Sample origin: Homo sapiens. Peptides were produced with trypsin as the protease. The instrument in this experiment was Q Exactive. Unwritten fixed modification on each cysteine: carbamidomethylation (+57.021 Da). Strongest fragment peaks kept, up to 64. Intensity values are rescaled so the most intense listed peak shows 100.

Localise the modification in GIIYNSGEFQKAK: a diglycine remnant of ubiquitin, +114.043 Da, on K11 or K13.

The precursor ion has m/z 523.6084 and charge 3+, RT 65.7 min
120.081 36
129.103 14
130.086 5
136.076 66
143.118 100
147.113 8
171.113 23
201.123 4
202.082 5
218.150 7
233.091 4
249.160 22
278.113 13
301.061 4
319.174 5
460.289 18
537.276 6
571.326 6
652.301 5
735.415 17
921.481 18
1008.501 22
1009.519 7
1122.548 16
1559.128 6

Position of the modification: K11. Written out: GIIYNSGEFQK(gg)AK. Judged by y1 at 147.113 and y2 at 218.150, the fit is to K11 and not to K13.

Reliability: almost certain, 99%
Fragment assignments: F immonium 120.081; y1-H2O 129.103; y1-NH3 130.086; Y immonium 136.076; a2 143.118; y1 147.113; b2 171.113; y2-NH3 201.123; int(NS) 202.082; y2 218.150; int(YN) 278.113; y3 460.289; y4-NH3 571.326; y5 735.415; y7 921.481; y9 1122.548